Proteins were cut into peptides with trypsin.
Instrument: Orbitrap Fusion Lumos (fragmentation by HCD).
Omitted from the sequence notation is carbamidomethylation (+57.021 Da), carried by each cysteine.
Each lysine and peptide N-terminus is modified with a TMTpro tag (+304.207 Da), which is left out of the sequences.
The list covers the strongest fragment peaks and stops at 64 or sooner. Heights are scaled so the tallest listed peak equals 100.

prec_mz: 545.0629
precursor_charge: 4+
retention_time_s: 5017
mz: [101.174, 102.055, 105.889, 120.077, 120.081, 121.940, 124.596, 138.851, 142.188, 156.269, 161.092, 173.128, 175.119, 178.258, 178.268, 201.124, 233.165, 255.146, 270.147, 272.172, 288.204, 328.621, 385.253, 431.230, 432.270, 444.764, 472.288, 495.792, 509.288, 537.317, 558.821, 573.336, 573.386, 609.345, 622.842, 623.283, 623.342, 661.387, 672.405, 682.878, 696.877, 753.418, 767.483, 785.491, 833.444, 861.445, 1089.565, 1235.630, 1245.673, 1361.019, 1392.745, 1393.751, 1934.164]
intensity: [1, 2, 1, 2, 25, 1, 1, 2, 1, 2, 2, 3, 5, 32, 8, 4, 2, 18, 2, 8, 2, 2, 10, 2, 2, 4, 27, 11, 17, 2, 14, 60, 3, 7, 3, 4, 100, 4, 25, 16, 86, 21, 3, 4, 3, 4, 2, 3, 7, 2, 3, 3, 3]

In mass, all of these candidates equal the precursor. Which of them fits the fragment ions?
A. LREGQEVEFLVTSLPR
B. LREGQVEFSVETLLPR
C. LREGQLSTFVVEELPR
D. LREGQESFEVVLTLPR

Option: A; peptide: LREGQEVEFLVTSLPR.

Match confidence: confident
Ion assignments: 175.119 (y1+); 272.172 (y2+); 385.253 (y3+); 472.288 (y4+); 573.336 (y5+); 672.405 (y6+); 785.491 (y7+); 444.764 (b5++); 509.288 (b6++); 558.821 (b7++); 1245.673 (b8+); 623.342 (b8++); 1392.745 (b9+); 696.877 (b9++); 753.418 (b10++); 255.146 (y2-NH3+); 767.483 (y7-H2O+); 173.128 (int. VT-CO); 201.124 (int. VT); 102.055 (Imm-E); 120.081 (Imm-F); 1393.751 (b9+ 13C)